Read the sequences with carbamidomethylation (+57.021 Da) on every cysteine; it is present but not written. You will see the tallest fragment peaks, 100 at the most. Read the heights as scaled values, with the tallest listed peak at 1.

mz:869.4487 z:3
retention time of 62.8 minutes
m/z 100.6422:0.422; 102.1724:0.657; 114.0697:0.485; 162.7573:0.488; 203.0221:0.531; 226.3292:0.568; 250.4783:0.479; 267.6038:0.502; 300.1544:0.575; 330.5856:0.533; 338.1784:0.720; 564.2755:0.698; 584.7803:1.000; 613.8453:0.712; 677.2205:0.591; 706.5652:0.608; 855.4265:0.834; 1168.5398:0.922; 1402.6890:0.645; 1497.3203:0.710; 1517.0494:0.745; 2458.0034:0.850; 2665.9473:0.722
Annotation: 338.1784: y2; 564.2755: y4; 855.4265: y6; 1168.5398: y9; 584.7803: y9²⁺; 300.1544: b3
Proposed peptides:
1. IADINSQLHHVPLPESYKPEYR [0.60]

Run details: The specimen is from Bos taurus. The sample: strain: Sahiwal; material: spermatozoa. Proteolytic enzyme: trypsin. Instrument | maXis.